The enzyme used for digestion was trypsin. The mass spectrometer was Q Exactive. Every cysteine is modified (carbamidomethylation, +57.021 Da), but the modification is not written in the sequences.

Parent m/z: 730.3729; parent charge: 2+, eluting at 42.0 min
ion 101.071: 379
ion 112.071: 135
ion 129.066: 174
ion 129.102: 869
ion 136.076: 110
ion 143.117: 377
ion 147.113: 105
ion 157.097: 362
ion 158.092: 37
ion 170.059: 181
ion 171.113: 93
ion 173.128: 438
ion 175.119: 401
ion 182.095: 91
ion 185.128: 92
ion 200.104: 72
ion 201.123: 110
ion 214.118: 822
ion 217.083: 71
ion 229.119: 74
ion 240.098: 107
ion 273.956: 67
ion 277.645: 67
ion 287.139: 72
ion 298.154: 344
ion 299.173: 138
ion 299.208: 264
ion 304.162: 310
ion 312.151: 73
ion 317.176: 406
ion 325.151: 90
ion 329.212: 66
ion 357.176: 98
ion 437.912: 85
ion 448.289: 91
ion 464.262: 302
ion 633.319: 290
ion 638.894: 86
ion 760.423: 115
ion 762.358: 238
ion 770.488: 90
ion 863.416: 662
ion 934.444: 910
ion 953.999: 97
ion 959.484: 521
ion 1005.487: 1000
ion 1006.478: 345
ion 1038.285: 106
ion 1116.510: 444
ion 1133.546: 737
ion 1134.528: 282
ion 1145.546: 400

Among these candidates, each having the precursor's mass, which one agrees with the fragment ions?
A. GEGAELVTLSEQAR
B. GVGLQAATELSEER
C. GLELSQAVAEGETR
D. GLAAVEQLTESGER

Option B, GVGLQAATELSEER.

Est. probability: 0.99
Fragment ions: 101.071 [immonium Q]; 129.102 [a2]; 143.117 [int. GL-28]; 157.097 [b2]; 158.092 [y1-17]; 171.113 [int. GL]; 173.128 [int. LS-28]; 175.119 [y1]; 200.104 [int. QA]; 201.123 [int. LS]; 214.118 [b3]; 217.083 [int. SE]; 287.139 [y2-17]; 299.173 [int. GLQ]; 304.162 [y2]; 633.319 [y5]; 762.358 [y6]; 863.416 [y7]; 934.444 [y8]; 1005.487 [y9]; 1116.510 [y10-17]; 1133.546 [y10]